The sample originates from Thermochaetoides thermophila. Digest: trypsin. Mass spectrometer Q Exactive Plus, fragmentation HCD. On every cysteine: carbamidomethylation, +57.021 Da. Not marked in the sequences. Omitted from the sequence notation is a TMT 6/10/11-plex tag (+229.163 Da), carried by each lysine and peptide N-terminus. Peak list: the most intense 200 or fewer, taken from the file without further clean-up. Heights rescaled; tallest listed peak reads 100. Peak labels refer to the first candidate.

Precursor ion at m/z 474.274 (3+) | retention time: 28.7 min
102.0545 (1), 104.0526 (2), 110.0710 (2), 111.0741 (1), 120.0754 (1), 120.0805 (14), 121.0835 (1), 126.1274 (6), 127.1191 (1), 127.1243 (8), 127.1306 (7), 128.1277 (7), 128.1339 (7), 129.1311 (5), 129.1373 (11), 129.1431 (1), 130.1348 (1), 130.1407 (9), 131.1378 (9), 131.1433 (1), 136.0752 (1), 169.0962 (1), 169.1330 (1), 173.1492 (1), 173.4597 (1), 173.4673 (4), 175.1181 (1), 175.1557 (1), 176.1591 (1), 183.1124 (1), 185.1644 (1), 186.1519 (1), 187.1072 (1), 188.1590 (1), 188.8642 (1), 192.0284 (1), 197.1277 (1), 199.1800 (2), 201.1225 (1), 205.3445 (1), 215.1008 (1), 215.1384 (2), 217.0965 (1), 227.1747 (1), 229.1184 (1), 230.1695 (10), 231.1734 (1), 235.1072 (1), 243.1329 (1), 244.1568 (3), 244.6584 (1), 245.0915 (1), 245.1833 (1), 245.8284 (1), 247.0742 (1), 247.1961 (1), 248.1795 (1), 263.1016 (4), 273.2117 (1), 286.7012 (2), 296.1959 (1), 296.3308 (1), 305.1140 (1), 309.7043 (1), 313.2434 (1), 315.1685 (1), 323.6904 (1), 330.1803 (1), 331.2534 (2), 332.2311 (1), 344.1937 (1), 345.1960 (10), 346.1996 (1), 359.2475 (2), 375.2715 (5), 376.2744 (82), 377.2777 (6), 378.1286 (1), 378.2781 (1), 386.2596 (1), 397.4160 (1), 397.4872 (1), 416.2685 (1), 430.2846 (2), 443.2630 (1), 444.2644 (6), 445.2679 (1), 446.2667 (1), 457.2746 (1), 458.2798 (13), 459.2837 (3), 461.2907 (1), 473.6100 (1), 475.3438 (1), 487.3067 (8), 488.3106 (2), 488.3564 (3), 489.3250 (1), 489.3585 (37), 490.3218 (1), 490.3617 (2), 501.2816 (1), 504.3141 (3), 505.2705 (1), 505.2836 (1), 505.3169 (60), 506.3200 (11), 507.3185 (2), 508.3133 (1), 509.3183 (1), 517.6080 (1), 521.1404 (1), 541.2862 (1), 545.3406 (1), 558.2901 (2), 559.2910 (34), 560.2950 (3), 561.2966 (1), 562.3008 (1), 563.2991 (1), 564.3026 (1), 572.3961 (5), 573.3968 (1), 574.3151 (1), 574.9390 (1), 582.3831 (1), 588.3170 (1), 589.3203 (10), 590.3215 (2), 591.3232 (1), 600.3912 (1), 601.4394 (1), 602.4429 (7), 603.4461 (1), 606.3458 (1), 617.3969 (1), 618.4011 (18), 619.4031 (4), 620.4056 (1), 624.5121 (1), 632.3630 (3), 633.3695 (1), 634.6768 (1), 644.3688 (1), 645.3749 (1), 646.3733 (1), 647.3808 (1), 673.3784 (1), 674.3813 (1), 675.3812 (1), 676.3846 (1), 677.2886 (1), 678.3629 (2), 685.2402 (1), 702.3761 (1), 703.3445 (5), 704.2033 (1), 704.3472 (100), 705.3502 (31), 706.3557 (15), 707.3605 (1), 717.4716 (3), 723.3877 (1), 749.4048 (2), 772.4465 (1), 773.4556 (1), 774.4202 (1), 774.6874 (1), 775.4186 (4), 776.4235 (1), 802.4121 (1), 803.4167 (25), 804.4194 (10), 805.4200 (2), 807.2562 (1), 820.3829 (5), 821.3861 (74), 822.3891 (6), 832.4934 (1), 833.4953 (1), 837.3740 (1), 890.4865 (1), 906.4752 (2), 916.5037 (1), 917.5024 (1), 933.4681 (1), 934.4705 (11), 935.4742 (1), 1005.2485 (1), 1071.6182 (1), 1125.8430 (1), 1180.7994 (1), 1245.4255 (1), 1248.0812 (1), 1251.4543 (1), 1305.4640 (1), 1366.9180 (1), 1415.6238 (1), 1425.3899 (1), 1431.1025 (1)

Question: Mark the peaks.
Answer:
102.0545	imm. E
104.0526	imm. M
126.1274	reporter ion
127.1191	reporter ion
127.1243	reporter ion
127.1306	reporter ion
128.1277	reporter ion
128.1339	reporter ion
129.1311	reporter ion
129.1373	reporter ion
129.1431	reporter ion
130.1348	reporter ion
130.1407	reporter ion
131.1378	reporter ion
131.1433	reporter ion
187.1072	int(DV-CO)
215.1008	int(DV)
215.1384	int(IE-CO)
230.1695	cleaved tag
231.1734	cleaved tag iso1
243.1329	int(IE)
244.1568	y2-H2O(2+)
244.6584	y2-H2O(2+) iso1
247.0742	int(MD)
309.7043	y3(2+)
345.1960	b1
346.1996	b1 iso1
359.2475	y1-NH3
376.2744	y1
377.2777	y1 iso1
378.2781	y1 iso2
430.2846	a2
458.2798	b2
459.2837	b2 iso1
487.3067	y2-H2O
488.3106	y2-H2O iso1
505.3169	y2
506.3200	y2 iso1
507.3185	y2 iso2
589.3203	b3
590.3215	b3 iso1
591.3232	b3 iso2
600.3912	y3-H2O
618.4011	y3
619.4031	y3 iso1
620.4056	y3 iso2
704.3472	b4
705.3502	b4 iso1
706.3557	b4 iso2
707.3605	b4 iso3
717.4716	y4
775.4186	a5
776.4235	a5 iso1
803.4167	b5
804.4194	b5 iso1
805.4200	b5 iso2
832.4934	y5
833.4953	y5 iso1
916.5037	b6
917.5024	b6 iso1

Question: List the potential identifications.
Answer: DLMDVIEK (very high, 99%)

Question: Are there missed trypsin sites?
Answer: No, none.